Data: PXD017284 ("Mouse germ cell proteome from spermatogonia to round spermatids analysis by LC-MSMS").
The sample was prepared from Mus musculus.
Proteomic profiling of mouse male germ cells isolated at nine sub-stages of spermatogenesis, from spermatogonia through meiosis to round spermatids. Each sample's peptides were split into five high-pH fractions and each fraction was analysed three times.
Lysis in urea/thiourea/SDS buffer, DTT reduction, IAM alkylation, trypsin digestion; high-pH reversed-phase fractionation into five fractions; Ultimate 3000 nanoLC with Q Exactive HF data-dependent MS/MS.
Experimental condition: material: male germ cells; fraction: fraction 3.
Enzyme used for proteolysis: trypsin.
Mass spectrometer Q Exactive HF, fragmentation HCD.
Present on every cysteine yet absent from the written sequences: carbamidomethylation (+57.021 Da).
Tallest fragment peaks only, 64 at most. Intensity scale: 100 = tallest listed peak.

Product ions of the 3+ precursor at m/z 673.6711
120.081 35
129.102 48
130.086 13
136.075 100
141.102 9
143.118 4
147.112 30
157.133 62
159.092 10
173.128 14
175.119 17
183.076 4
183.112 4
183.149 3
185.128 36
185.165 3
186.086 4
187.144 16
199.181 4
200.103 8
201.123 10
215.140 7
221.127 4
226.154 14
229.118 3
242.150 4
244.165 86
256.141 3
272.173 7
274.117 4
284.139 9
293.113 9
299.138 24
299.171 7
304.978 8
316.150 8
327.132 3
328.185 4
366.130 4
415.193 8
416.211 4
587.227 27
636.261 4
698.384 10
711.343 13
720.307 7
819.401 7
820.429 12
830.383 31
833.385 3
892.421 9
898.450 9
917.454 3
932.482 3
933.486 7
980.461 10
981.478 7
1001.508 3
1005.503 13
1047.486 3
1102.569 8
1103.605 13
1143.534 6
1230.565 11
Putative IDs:
  ALAQEQGQHLIPWMGDPK: 90%
Molecular formula: C90H139N25O26S
Calculated mass: 2018.0044 Da
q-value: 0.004
Organism: Mus musculus
Observed mass: 2017.991 Da
Stretches of unproven order: A1-L2, A3-I11, P12-M14, G15-D16
Fragment ions:
147.112: y1
244.165: y2
416.211: y4
830.383: y7
185.128: b2
129.102: y1-18
130.086: y1-17
226.154: y2-18
157.133: a2
587.227: internal PWMGD
159.092: immonium W